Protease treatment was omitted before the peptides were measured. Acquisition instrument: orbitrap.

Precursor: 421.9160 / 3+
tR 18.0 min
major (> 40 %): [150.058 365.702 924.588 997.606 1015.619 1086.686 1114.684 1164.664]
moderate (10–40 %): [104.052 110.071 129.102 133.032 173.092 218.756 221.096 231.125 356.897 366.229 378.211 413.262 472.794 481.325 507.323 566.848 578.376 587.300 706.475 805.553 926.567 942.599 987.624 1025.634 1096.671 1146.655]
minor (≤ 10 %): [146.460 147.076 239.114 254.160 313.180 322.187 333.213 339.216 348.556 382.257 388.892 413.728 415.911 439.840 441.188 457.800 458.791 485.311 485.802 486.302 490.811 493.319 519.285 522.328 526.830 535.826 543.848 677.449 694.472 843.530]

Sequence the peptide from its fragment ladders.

A precursor at m/z 421.9160 with charge 3+ means a neutral mass of 1262.726 Da.

y series, C-terminal residue first, counted from water plus a proton (19.018):
y1 150.058: +131.040 = M
y2 221.096: +71.038 = A
y? 587.300: +366.204 = an open gap
y? 1164.664: +577.364 = an open gap
Remainder from the last y ion to MH+: 99.07 = V

Stepping through the b ions from the N-terminus, beginning from a proton (1.007):
b? 481.325: +480.318 = an open gap
b? 578.376: +97.051 = P
b? 677.449: +99.073 = V
b? 805.553: +128.104 = K
b? 942.599: +137.046 = H
b? 1114.684: +172.085 = a gap that fits A + T (order open)
Final b -> MH+ less water: 131.04 = M

b 481.325 plus y 1164.664 differs from the neutral mass plus two protons by 381.25 = an open gap
b 942.599 plus y 221.096 differs from the neutral mass plus two protons by 101.05 = T

Putting the steps together: V{381.25}PVKHTAM. This is not a full sequence.

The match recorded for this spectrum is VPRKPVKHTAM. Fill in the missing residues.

The gap of 381.25 is PRK, calculated 381.249.
Peptide mass: 1262.728 Da (calculated).

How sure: 98%
What each peak is: 104.052 -> immonium M, 110.071 -> immonium H, 150.058 -> y1, 173.092 -> int TA, 221.096 -> y2, 239.114 -> int HT, 254.160 -> int PR, 382.257 -> int PRK, 388.892 -> y10+++, 415.911 -> p-H2O+++, 441.188 -> y4-H2O, 481.325 -> b4, 522.328 -> b9++, 578.376 -> b5, 587.300 -> y5, 677.449 -> b6, 706.475 -> int PRKPVK, 805.553 -> b7, 924.588 -> b8-H2O, 942.599 -> b8, 1025.634 -> b9-H2O, 1086.686 -> a10, 1096.671 -> b10-H2O, 1114.684 -> b10, 1146.655 -> y10-H2O, 1164.664 -> y10